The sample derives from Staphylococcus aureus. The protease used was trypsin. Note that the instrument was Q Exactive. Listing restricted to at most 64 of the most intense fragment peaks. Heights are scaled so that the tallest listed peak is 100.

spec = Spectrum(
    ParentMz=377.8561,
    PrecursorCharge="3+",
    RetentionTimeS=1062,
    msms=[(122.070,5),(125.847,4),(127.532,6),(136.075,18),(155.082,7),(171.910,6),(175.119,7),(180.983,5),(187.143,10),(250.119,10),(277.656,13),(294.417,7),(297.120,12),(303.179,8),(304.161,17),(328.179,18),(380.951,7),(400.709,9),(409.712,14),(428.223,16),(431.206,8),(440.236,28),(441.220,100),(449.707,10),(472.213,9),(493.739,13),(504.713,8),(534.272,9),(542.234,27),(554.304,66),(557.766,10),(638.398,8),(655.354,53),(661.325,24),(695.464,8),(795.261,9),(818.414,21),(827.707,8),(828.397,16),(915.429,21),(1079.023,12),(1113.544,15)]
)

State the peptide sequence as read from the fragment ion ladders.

The precursor ion at m/z 377.8561 carries charge 3+, so its neutral mass is 1130.546 Da.

From the C-terminus, the y series, with water plus one proton (19.018) as its origin:
y1 175.119: +156.101 = R
y2 304.161: +129.042 = E
y3 441.220: +137.059 = H
y4 554.304: +113.084 = L/I
y5 655.354: +101.050 = T
y6 818.414: +163.060 = Y
What is left from the last y ion to MH+: 313.14 = an unread stretch

That gives (313.14 Da)YTLHER; these steps do not settle the rest. L is written for L/I.

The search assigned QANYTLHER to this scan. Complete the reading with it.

313.14 Da is QAN, whose residues add up to 313.139.
Its calculated mass is 1130.547 Da, and the precursor gives 1130.546.

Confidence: 99%
What each peak is:
ion	m/z
y1	175.119
y2	304.161
y3	441.220
y4	554.304
y4++	277.656
y5	655.354
y5++	328.179
y6	818.414
y6++	409.712
b7	828.397
y6-H2O++	400.709
y7-NH3	915.429
y8-NH3++	493.739
b3-NH3	297.120
Imm-Y	136.075